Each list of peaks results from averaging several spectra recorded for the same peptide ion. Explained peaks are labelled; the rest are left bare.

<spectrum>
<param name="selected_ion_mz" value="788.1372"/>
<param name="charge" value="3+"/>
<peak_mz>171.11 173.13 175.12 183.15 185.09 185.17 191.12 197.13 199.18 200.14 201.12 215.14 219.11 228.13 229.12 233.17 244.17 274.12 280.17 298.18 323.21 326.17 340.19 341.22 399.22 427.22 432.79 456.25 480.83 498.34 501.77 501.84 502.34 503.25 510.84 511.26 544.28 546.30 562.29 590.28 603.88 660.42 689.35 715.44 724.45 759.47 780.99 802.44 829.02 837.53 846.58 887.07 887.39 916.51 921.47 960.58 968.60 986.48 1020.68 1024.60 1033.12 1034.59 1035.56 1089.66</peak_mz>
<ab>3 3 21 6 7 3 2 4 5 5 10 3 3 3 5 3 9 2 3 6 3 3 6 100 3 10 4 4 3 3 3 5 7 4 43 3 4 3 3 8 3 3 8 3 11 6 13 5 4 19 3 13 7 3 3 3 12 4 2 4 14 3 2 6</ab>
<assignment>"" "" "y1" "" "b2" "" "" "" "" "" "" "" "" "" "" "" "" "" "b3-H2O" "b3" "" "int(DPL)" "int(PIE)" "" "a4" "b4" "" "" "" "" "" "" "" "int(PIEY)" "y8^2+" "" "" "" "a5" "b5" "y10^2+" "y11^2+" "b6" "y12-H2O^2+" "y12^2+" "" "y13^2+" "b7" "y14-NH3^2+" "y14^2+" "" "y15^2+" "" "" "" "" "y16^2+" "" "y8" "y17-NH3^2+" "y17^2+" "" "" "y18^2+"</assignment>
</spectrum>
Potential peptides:
  SPIEYVLIQLADPLLRPIRR | 0.99
Chemical formula: C109H184N30O28
Calculated monoisotopic mass: 2361.3896 Da
Backbone bonds with an ion: 11 of 19
Residues whose order the peaks leave open: S1-P2, A11-D12, P13-R19

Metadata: The sample was prepared from Escherichia coli. Peptide fragmentation: HCD.